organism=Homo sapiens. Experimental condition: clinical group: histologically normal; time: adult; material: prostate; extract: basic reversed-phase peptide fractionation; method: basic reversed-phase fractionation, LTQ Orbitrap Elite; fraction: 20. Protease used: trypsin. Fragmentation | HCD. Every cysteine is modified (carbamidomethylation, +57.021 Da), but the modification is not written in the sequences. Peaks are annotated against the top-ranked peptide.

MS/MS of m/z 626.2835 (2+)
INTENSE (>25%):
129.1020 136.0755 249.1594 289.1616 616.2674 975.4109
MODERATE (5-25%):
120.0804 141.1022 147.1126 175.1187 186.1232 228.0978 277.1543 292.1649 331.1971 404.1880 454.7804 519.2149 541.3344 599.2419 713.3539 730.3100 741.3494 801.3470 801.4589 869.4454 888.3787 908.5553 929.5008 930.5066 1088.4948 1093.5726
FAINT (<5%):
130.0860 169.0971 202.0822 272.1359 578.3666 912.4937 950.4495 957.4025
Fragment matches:
y1+ +R 175.12
y2+ +N 289.16
y3+ +D 404.19
y4+ +N[Deamidated] 519.21
y5+ +P 616.27
y6+ +N 730.31
y7+ +A 801.35
y8+ +S 888.38
y9+ +S 975.41
y10+ +L 1088.49
b2+ +YL 277.15
y2-NH3+ 272.14
y5-NH3+ 599.24
y9-H2O+ 957.40
a2+ 249.16
Y immonium 136.08
Putative peptide: YLSSANPN[Deamidated]DNR [almost certain, 99%]
Modifications: deamidation on N8; Matched intensity: 68%; Cleavages seen: 10 of 10; Protein's organism: Homo sapiens; Observed mass: 1250.552 Da; Stretches of unproven order: none